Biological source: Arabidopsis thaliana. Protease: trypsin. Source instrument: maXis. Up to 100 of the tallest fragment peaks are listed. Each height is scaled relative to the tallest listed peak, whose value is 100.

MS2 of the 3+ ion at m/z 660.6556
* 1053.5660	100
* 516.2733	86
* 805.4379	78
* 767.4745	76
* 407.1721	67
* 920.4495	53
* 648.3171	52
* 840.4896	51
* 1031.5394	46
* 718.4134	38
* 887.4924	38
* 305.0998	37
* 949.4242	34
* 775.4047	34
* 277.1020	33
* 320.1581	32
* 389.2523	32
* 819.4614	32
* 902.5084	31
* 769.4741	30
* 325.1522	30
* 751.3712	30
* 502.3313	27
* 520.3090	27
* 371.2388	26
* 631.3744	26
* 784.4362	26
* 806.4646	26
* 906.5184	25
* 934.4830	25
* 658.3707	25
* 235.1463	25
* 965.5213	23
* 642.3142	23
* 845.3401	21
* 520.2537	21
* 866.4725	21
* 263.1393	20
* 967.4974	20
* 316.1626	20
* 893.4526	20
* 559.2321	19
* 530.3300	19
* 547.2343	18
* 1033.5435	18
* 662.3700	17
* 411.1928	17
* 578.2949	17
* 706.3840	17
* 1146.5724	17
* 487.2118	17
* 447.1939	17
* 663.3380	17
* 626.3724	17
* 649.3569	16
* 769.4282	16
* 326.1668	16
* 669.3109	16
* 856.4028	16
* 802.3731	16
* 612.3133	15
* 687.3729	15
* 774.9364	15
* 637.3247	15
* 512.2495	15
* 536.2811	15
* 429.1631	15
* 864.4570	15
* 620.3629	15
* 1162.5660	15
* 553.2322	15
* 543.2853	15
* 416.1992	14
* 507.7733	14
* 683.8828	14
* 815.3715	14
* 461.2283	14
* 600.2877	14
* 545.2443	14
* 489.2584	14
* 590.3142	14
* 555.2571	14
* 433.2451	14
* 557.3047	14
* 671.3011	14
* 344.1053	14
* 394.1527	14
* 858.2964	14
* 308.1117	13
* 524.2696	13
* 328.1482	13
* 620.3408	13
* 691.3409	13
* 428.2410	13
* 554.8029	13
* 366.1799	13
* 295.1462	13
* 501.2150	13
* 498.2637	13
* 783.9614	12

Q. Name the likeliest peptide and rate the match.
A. FC(cam)VLQWDPESSELITR
Probability: 99%

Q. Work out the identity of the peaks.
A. b2 (308.1117) | y3-H2O (371.2388) | y3 (389.2523) | b3 (407.1721) | internal DPES (429.1631) | y4 (502.3313) | y9^2 (516.2733) | b4 (520.2537) | y5 (631.3744) | b5 (648.3171) | y6 (718.4134) | y7 (805.4379) | y8 (934.4830) | b7 (949.4242) | y9 (1031.5394) | y10 (1146.5724)

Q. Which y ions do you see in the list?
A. y3, y4, y5, y6, y7, y8, y9 and y10.

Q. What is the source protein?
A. DNA damage-binding protein 1a (DDB1A, Q9M0V3), residues 87 to 102; the same sequence is also encoded elsewhere (other genes: 1).